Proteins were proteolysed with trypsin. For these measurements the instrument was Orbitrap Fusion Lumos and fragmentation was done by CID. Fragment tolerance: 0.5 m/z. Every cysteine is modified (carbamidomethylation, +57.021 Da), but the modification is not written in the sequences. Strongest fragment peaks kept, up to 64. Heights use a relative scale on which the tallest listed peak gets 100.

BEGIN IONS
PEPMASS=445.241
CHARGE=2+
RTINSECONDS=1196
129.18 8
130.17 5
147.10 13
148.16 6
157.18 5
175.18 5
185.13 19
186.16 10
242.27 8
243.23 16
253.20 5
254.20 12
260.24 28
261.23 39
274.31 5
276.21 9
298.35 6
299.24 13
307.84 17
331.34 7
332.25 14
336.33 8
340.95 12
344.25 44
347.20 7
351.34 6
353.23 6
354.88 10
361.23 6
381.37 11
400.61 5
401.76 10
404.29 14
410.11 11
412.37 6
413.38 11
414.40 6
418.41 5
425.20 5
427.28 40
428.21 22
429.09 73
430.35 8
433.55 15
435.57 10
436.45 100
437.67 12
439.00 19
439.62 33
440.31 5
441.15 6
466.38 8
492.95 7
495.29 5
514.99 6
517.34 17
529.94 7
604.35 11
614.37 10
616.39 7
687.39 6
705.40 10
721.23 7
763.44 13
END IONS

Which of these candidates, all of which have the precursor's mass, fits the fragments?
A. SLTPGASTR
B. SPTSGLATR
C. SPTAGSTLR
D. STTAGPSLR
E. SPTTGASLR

Answer: B

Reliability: 0.99
Assigned peaks: {"y1+": 175.18, "b2+": 185.13, "y2+": 276.21, "y7-H2O++": 344.25, "y3+": 347.20, "y7++": 353.23, "y8++": 401.76, "b5+": 430.35, "precursor-H2O++": 436.45, "y5+": 517.34, "y6+": 604.35, "b7+": 614.37, "y7+": 705.40}